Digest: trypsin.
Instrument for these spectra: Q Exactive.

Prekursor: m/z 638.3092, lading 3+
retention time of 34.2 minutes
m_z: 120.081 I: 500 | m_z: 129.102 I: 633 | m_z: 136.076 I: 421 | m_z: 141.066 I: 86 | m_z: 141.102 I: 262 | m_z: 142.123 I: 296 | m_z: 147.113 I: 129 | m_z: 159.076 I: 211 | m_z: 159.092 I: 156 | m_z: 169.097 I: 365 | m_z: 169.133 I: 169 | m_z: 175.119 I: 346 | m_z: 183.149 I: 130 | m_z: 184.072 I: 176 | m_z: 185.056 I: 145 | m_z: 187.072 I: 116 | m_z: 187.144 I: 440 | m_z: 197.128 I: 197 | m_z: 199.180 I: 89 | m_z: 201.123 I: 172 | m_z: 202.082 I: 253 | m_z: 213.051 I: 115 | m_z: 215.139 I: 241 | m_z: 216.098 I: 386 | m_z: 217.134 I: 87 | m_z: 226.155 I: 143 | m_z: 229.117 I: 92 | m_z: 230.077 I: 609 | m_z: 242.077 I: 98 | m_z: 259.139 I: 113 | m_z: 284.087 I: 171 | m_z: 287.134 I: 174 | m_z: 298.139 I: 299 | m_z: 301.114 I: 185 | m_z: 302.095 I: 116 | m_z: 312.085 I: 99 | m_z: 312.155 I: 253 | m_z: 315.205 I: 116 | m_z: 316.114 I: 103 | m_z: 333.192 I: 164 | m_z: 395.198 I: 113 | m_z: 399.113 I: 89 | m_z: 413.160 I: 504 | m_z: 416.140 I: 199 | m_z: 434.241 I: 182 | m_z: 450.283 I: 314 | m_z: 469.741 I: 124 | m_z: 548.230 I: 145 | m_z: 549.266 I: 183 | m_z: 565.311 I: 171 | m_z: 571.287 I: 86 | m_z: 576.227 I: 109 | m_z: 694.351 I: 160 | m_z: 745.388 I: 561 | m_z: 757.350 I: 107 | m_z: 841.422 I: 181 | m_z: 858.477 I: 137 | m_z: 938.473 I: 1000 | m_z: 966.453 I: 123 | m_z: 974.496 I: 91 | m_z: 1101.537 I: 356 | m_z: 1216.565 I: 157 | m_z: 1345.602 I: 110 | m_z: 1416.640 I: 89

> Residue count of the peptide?
Residue count: 17.

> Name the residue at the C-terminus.
Arginine, symbol R.

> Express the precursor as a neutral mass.
1911.906 Da, which is the difference m/z − 1.00728 multiplied by 3.

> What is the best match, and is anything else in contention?
ITGGAPAEDYPFEDFKR (99%)

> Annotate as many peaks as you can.
938.47 [y7] | 120.08 [imm F] | 187.14 [a2] | 136.08 [imm Y] | 216.10 [int(TGG)] | 1101.54 [y8] | 175.12 [y1] | 450.28 [y3] | 298.14 [int(PAE)] | 215.14 [b2] | 197.13 [b2-H2O] | 841.42 [y6] | 287.13 [int(TGGA)] | 565.31 [y4] | 694.35 [y5] | 1216.57 [y9] | 469.74 [y7²⁺] | 1345.60 [y10] | 576.23 [int(PAEDY)] | 757.35 [y12²⁺] | 316.11 [int(AED)] | 1416.64 [y11] | 217.13 [y3-NH3²⁺]

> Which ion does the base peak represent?
m/z 938.473: y7, the last 7 residues (PFEDFKR), charge 1+.